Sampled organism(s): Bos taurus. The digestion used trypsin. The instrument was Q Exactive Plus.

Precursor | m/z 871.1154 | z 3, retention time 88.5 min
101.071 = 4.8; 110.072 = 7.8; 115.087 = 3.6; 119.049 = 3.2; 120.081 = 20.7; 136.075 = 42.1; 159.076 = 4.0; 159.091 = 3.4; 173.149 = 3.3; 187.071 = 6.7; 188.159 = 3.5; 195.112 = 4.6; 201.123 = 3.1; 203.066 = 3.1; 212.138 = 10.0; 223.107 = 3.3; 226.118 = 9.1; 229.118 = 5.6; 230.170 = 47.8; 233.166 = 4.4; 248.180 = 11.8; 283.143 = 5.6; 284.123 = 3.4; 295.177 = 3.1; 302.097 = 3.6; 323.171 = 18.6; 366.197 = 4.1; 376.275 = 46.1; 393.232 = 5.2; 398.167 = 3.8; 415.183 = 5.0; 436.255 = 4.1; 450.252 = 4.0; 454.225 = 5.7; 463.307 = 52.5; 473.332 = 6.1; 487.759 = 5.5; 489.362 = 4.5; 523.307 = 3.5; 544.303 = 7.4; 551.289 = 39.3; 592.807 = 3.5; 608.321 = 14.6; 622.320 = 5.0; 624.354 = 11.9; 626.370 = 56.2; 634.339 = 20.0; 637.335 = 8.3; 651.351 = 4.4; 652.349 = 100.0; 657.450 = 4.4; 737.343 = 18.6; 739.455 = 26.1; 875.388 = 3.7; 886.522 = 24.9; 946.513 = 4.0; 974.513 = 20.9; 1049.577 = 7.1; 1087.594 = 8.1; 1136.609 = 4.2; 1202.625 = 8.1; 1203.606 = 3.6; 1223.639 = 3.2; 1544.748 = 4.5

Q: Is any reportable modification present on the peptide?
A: Yes: a TMT 6/10/11-plex tag on the N-terminus and a TMT 6/10/11-plex tag on K19.

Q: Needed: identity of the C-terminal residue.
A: That is lysine (K).

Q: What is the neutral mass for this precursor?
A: M = (m/z − 1.00728) × 3 = 2610.324 Da.

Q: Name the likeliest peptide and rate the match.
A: [+229.1629]-YGTTPPQLDADSSYFLYSK[+229.1629]
Certainty: 99%
Lower-ranked matches: -

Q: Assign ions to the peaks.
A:
- 101.07: Q immonium
- 120.08: F immonium
- 136.08: Y immonium
- 159.08: int(GT)
- 187.07: int(DA)
- 195.11: int(PP)
- 201.12: int(LD-CO)
- 203.07: int(DS)
- 226.12: int(PQ)
- 229.12: int(LD)
- 230.17: tag ion
- 302.10: int(DAD)
- 323.17: int(PPQ)
- 376.28: y1
- 393.23: b1
- 398.17: int(SYF)
- 415.18: int(LDAD)
- 436.26: int(PPQL)
- 450.25: b2
- 463.31: y2
- 523.31: a3
- 622.32: int(PPQLDA)
- 624.35: a4
- 626.37: y3
- 634.34: b4-H2O
- 652.35: b4
- 739.46: y4
- 886.52: y5
- 946.51: a7
- 974.51: b7
- 1049.58: y6
- 1087.59: b8
- 1136.61: y7
- 1202.63: b9
- 1223.64: y8
- 1544.75: b13-H2O

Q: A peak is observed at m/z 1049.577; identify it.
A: You are looking at y6 at m/z 1049.577, which corresponds to the last 6 residues (YFLYSK), charge 1+.

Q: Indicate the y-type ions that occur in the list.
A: y1, y2, y3, y4, y5, y6, y7 and y8.

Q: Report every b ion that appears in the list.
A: b1, b2, b4, b7, b8 and b9.